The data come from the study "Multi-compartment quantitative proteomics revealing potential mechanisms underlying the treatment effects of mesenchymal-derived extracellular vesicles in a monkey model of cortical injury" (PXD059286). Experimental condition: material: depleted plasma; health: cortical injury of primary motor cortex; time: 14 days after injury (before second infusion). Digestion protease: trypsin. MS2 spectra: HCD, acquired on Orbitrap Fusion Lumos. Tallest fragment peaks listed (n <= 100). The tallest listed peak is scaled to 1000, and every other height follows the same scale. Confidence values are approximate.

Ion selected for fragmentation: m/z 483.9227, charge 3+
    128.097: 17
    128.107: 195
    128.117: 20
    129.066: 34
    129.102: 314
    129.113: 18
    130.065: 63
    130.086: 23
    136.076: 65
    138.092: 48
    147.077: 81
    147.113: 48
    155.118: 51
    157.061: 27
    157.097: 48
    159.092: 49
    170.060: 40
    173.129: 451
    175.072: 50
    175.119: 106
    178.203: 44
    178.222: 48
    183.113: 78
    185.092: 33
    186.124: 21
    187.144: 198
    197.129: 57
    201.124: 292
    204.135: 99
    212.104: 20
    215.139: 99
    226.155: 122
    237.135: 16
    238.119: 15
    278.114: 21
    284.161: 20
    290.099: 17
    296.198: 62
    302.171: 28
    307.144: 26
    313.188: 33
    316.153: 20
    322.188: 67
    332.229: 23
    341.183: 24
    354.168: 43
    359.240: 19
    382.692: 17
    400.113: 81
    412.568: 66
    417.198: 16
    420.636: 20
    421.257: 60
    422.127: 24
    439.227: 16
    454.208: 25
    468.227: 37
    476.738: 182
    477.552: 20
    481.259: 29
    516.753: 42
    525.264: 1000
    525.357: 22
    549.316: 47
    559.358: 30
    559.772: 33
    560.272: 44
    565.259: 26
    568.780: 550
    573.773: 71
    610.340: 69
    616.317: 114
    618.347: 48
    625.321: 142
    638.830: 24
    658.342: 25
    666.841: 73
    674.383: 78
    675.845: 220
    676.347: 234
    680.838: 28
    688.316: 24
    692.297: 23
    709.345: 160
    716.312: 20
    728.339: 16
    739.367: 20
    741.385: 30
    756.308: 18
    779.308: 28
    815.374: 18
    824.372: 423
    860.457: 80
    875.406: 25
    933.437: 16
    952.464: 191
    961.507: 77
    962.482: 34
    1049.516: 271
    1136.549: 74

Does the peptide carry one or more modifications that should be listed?
Yes, it carries carbamidomethylation on C8.

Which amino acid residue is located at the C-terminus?
Arginine (R).

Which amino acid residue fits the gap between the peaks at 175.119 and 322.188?
The distance between the peaks is 147.069, which fits the residue mass of phenylalanine (F), 147.068.

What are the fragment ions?
- y1, 175.119
- y2, 322.188
- y3, 421.257
- y4, 549.316
- y5, 709.345
- y6, 824.372
- y7, 952.464
- y7++, 476.738
- y8, 1049.516
- y8++, 525.264
- y9, 1136.549
- y9++, 568.780
- y10++, 625.321
- y11++, 675.845
- b2, 201.124
- y7-NH3++, 468.227
- y8-NH3++, 516.753
- y9-H2O++, 559.772
- y9-NH3++, 560.272
- y10-H2O++, 616.317
- y11-H2O++, 666.841
- b2-H2O, 183.113
- b3-H2O, 296.198
- a2, 173.129
- internal-SP-CO, 157.097
- internal-SP, 185.092
- internal-TL-CO, 187.144
- internal-TL-H2O, 197.129
- internal-TL, 215.139
- internal-PK, 226.155
- internal-TLS-H2O, 284.161
- internal-TLS, 302.171
- internal-SPK, 313.188
- internal-PKD, 341.183
- internal-PKDC(+57.02)QV, 728.339
- R immonium, 129.113
- y11++ isotope, 676.347

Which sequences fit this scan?
* VTLSPKDC(+57.02)QVFR (0.99)

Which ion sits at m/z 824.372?
The ion y6 gives the peak at m/z 824.372; it corresponds to the last 6 residues (DCQVFR), charge 1+.

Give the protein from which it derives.
Leucine rich alpha-2-glycoprotein 1 (LRG1, F7HCV8), residues 72 to 83; the same sequence is also encoded elsewhere (other genes: 1).